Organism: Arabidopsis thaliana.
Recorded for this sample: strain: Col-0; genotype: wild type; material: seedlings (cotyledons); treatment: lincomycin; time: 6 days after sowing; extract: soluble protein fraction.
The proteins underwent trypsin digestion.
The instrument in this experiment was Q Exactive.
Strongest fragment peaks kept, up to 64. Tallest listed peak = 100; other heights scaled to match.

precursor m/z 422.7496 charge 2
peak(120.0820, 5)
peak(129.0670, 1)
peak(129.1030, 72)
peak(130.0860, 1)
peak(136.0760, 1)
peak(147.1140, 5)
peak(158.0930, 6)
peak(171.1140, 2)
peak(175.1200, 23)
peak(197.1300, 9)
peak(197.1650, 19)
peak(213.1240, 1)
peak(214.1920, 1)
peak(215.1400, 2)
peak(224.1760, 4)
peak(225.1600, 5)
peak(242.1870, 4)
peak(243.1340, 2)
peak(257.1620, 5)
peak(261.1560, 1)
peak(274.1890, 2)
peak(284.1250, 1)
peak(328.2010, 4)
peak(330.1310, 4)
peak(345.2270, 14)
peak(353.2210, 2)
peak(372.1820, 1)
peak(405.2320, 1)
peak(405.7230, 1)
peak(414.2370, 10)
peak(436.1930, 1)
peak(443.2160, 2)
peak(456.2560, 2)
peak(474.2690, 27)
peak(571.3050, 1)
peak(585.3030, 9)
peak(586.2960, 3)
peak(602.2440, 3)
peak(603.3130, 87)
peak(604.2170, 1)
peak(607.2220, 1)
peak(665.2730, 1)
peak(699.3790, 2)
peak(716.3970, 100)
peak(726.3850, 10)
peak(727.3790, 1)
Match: KLEEAVR
Confidence: weak, 50%
Not ruled out: KIEEAVR [weak, 50%]
Annotation for the first candidate:
158.09: y(1)-17
171.11: internal AV
175.12: y(1)
214.19: a(2)
215.14: internal LE-28
224.18: b(2)-18
225.16: b(2)-17
242.19: b(2)
243.13: internal LE
257.16: y(2)-17
274.19: y(2)
328.20: y(3)-17
330.13: internal EEA
345.23: y(3)
353.22: b(3)-18
414.24: precursor-17^2+
443.22: internal LEEA
456.26: y(4)-18
474.27: y(4)
585.30: y(5)-18
603.31: y(5)
716.40: y(6)